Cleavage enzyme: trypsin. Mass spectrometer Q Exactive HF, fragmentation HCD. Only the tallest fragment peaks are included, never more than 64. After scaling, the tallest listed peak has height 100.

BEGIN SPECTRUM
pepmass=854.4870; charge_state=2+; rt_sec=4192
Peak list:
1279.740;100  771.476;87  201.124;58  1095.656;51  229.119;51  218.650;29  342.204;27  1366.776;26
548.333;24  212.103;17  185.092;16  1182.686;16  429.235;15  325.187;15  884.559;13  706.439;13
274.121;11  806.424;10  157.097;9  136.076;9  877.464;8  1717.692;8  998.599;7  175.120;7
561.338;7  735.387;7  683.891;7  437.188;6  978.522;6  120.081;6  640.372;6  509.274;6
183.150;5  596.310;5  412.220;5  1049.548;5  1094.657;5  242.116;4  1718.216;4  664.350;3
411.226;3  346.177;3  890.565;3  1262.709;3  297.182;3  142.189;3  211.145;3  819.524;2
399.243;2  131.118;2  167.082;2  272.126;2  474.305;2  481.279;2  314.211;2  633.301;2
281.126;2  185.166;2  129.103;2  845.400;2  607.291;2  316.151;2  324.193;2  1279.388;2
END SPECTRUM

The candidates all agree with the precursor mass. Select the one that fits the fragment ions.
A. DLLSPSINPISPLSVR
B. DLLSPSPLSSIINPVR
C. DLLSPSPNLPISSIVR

Answer: C
How many b and y ions does each candidate match? 13 for A, 12 for B and 16 for C.

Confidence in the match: 99%
Peak labels:
y1 +R: 175.120
y4 +SIV: 474.305
y5 +S: 561.338
y7 +PI: 771.476
y8 +L: 884.559
y9 +N: 998.599
y10 +P: 1095.656
y10++: 548.333
y11 +S: 1182.686
y12 +P: 1279.740
y12++: 640.372
y13 +S: 1366.776
y13++: 683.891
b2 +DL: 229.119
b3 +L: 342.204
b4 +S: 429.235
y12-NH3: 1262.709
b3-H2O: 324.193
b4-H2O: 411.226
a2: 201.124
a3: 314.211
int(SP-CO): 157.097
int(SP-H2O): 167.082
int(LP-CO): 183.150
int(SP): 185.092
int(LP): 211.145
int(PN): 212.103
int(SPS): 272.126
int(PNL): 325.187
int(SPNL): 412.220
int(PSPNL): 509.274
Likely co-fragmented peptide: LC(cam)YVALDFEQEM(ox)ATAAASTSLEK (3+), giving b2 274.121, b3 437.188, b5 607.291, y6 664.350, y7 735.387, y8 806.424, y9 877.464, y11 1049.548